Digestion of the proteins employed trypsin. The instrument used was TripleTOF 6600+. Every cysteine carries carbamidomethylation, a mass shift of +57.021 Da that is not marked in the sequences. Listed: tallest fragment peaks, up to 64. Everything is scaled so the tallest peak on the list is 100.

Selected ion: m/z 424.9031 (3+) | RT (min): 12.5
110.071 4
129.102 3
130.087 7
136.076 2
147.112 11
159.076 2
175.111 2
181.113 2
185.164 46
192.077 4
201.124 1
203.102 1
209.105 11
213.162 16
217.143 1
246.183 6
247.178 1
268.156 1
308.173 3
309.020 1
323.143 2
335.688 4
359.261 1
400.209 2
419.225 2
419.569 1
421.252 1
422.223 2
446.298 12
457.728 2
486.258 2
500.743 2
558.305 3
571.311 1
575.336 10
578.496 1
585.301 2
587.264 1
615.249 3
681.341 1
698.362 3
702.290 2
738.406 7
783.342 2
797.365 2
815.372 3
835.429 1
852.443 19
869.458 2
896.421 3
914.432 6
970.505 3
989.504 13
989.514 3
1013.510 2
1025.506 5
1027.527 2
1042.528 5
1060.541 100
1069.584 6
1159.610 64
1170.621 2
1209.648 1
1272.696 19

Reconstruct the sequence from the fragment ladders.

The precursor appears at m/z 424.9031 with charge 3+; its neutral mass is 1271.687 Da.

Starting from water plus a proton (19.018), the y series reads from the C-terminus:
y1 147.112: +128.094 = K
y2 246.183: +99.071 = V
y3 359.261: +113.078 = L/I
y4 446.298: +87.037 = S
y5 575.336: +129.038 = E
y6 738.406: +163.070 = Y
y7 852.443: +114.037 = N
y8 989.504: +137.061 = H
y9 1060.541: +71.037 = A
y10 1159.610: +99.069 = V
How far from the last y ion to MH+? 113.08 = L/I

b series (read from the N-terminus; start 1.007, a proton):
b2 213.162: +212.155 = a mass that would fit L/I + V
b4 421.252: +208.090 = a mass that would fit A + H
b6 698.362: +277.110 = a mass that would fit N + Y
b8 914.432: +216.070 = a mass that would fit D + T, or E + S
b9 1027.527: +113.095 = L/I
What is left from the last b ion to MH+ less water: 227.16 = a mass that would fit A + R, or K + V

So the match is LVAHNYESIVK, and its mass works out to 1271.687 Da. The mass differences alone cannot distinguish L from I.

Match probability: 0.99
Ion assignments:
110.071: immonium H
129.102: y1-H2O
130.087: y1-NH3
136.076: immonium Y
147.112: y1
185.164: a2
201.124: internal-SI
209.105: internal-AH
213.162: b2
246.183: y2
268.156: b5^2+
308.173: internal-VAH
323.143: internal-AHN
359.261: y3
419.225: p-NH3^3+
421.252: b4
446.298: y4
457.728: b8^2+
486.258: y8-H2O^2+
558.305: y5-NH3
571.311: y10-H2O^2+
575.336: y5
681.341: b6-NH3
698.362: b6
738.406: y6
835.429: y7-NH3
852.443: y7
896.421: b8-H2O
914.432: b8
989.504: y8
1027.527: b9
1042.528: y9-H2O
1060.541: y9
1159.610: y10
1272.696: p